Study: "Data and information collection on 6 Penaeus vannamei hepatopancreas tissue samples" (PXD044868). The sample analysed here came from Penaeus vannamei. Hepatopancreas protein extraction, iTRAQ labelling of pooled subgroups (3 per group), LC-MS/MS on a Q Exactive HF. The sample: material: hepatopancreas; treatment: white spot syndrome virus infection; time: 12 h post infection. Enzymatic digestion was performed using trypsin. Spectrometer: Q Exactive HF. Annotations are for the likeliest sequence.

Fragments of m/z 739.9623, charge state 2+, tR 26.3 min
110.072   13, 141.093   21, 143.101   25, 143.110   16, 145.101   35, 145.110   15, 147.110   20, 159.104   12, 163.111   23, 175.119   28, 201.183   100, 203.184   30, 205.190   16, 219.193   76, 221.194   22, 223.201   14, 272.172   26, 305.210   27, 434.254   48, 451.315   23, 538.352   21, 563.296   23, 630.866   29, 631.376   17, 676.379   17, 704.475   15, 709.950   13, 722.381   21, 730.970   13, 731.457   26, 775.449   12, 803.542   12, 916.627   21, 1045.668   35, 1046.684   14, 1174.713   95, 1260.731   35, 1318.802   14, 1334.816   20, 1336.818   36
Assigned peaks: 175.12: y1, 272.17: y2, 704.48: y3, 803.54: y4, 916.63: y5, 1045.67: y6, 434.25: b1, 563.30: b2, 676.38: b3, 775.45: b4, 731.46: precursor-NH3 2+
Likeliest peptide: (itraq8)-EELVK(itraq8)PR [99%]
Calculated monoisotopic mass: 1477.9078 Da; Explained intensity: 24%; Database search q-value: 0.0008; Organism: Penaeus vannamei